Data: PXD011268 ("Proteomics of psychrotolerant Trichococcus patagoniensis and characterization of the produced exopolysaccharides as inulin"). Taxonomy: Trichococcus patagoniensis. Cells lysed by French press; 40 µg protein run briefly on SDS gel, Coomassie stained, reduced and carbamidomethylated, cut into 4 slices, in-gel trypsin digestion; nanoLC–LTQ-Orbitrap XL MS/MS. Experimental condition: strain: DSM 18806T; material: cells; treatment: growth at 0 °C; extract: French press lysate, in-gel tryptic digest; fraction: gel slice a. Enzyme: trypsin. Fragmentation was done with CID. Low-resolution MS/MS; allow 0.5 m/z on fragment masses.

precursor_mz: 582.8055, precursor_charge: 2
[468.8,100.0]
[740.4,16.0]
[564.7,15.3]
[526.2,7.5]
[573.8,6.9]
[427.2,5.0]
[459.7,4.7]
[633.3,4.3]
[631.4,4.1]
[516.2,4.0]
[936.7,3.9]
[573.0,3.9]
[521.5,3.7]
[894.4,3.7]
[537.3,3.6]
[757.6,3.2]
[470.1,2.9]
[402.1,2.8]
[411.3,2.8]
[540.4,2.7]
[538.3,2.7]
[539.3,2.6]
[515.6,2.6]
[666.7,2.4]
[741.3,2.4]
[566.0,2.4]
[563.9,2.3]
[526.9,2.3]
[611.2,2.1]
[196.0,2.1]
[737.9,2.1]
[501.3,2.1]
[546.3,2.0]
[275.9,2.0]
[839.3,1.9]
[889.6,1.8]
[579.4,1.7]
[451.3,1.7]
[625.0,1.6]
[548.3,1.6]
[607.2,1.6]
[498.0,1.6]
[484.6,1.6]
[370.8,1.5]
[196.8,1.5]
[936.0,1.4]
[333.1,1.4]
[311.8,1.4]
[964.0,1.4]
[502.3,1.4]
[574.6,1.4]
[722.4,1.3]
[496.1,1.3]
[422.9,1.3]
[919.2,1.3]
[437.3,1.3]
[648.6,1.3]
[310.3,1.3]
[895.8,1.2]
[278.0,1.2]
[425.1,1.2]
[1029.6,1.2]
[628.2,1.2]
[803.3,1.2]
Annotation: 427.2 -> y3 | 468.8 -> y8++ | 540.4 -> y4 | 573.8 -> p-H2O++ | 740.4 -> y6 | 741.3 -> y6 isotope | 894.4 -> b8 | 936.7 -> y8
Hits:
1. LDPVEALRHD	99%
Mods: none; Molecular formula: C50H81N15O17; Bond coverage: 5 of 9; From protein: ABC-type lipoprotein export system ATPase subunit (C8U37_104133, A0A2T5INV0); Location: 664-673; Species: Trichococcus patagoniensis; Neutral mass: 1163.596 Da